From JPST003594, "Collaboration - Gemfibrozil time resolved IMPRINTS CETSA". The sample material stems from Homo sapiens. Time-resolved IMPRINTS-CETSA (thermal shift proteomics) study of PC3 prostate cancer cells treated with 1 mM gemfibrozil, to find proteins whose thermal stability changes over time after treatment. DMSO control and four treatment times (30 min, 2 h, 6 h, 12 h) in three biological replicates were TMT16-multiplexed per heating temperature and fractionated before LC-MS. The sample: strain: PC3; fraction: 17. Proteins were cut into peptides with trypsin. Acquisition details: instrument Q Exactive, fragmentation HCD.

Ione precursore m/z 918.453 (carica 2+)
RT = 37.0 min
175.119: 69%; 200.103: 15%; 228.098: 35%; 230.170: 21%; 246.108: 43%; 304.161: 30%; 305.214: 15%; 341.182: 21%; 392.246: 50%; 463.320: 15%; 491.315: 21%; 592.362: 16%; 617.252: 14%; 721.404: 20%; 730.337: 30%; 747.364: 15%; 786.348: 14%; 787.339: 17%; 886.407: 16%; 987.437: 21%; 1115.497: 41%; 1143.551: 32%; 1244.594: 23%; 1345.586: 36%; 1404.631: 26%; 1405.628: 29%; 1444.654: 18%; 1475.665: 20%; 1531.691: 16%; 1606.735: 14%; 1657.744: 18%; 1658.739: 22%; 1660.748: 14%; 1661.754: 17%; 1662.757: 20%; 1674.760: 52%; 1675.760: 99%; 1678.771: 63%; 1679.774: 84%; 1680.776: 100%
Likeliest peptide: [TMTpro]-SVTEQGAELSN[Ammonia-loss]EER (70%)
Measured neutral mass: 1834.891 Da
Assignments: 175.119 = y1; 304.161 = y2; 305.214 = cleaved tag; 392.246 = b1; 463.320 = a2; 491.315 = b2; 592.362 = b3; 617.252 = y5; 721.404 = b4; 730.337 = y6; 987.437 = y9; 1115.497 = y10; 1345.586 = y12; 1444.654 = y13